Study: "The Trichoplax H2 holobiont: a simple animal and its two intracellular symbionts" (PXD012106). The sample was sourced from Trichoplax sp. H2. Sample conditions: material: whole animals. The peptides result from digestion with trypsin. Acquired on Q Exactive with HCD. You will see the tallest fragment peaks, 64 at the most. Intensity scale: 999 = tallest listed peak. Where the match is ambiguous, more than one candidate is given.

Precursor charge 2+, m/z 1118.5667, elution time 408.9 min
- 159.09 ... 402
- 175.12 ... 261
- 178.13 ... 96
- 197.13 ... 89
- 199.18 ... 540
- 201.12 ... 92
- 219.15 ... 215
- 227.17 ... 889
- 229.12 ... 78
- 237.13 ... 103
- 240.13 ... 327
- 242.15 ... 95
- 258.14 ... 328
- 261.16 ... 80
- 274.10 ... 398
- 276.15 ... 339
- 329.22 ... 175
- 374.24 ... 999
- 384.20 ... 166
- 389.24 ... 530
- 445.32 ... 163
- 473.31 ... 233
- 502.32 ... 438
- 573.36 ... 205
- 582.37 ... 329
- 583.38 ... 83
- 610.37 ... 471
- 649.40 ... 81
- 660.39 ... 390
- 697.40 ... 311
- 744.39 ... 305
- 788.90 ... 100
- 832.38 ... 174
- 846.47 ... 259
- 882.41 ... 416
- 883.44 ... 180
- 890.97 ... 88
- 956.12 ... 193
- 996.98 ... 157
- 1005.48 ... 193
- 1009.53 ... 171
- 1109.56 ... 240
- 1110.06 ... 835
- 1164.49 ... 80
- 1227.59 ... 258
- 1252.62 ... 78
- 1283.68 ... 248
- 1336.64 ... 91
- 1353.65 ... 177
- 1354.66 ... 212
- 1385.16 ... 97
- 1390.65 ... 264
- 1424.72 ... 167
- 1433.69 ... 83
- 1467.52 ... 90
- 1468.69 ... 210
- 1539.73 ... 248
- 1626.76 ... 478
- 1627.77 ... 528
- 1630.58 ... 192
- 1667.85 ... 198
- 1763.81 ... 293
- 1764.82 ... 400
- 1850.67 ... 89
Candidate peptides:
- LIFVHSADTNEYWSALLEK [0.99]
PTMs: none
Calculated mass: 2235.1212 Da
Error: -1.0 ppm
Bond coverage: 15 of 18
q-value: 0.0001
Precursor neutral mass: 2235.119 Da
Order taken from the database: N10-E11, E18-K19
Marked peaks: 159.09 -> imm(W); 199.18 -> a2; 227.17 -> b2; 237.13 -> internal VH; 258.14 -> y2-H2O; 261.16 -> internal IF; 274.10 -> internal SAD; 276.15 -> y2; 374.24 -> b3; 384.20 -> internal FVH; 389.24 -> y3; 445.32 -> a4; 473.31 -> b4; 502.32 -> y4; 573.36 -> y5; 582.37 -> a5; 610.37 -> b5; 660.39 -> y6; 697.40 -> b6; 832.38 -> b14++; 846.47 -> y7; 882.41 -> y15++; 996.98 -> y17-NH3++; 1005.48 -> y17++; 1009.53 -> y8; 1109.56 -> prec-H2O++; 1227.59 -> b11; 1252.62 -> y10; 1336.64 -> y11-NH3; 1353.65 -> y11; 1354.66 -> y11 iso1; 1390.65 -> b12; 1468.69 -> y12; 1539.73 -> y13; 1626.76 -> y14; 1627.77 -> y14 iso1; 1763.81 -> y15; 1764.82 -> y15 iso1